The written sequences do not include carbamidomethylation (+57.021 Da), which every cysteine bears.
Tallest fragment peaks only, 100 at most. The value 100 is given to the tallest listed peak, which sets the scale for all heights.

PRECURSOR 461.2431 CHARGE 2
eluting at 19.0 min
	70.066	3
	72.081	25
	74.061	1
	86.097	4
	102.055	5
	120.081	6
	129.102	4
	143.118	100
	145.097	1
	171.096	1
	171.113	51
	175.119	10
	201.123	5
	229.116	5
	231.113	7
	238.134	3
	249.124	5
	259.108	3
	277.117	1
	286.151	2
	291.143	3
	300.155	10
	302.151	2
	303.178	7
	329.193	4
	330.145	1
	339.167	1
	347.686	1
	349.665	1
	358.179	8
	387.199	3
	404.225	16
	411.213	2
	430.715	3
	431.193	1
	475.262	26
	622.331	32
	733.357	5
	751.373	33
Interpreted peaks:
a2	143.118
b2	171.113
y6	751.373
y5	622.331
y4	475.262
imm(V)	72.081
y3	404.225
b3	300.155
y1	175.119
y2	303.178
imm(F)	120.081
VE internal	229.116
imm(E)	102.055
EF-CO internal	249.124
y6-H2O	733.357
VE-CO internal	201.123
EF-H2O internal	259.108
y4^2	238.134
y3-NH3	387.199
y2-NH3	286.151
EF internal	277.117
imm(T)	74.061
Ranking:
1. AVEFATQR (99%)
Elemental formula: C40H64N12O13 | Error: +0.1 ppm | Matched intensity: 88% | Bond coverage: 6 of 7 | Protein match: Very long-chain specific acyl-CoA dehydrogenase, mitochondrial (PSYICH_LOCUS4411, A0A9P0CMP5) | Protein positions: 335-342 | Organism: Psylliodes chrysocephalus | Residues the ladder does not order: A1-V2

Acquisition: This sample is of Psylliodes chrysocephalus origin. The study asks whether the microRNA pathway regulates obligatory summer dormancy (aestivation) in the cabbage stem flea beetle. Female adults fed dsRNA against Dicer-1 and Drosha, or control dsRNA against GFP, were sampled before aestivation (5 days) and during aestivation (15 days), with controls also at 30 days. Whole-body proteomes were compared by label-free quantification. Proteolysis was carried out with trypsin. MS instrument: Q Exactive | fragmentation: HCD.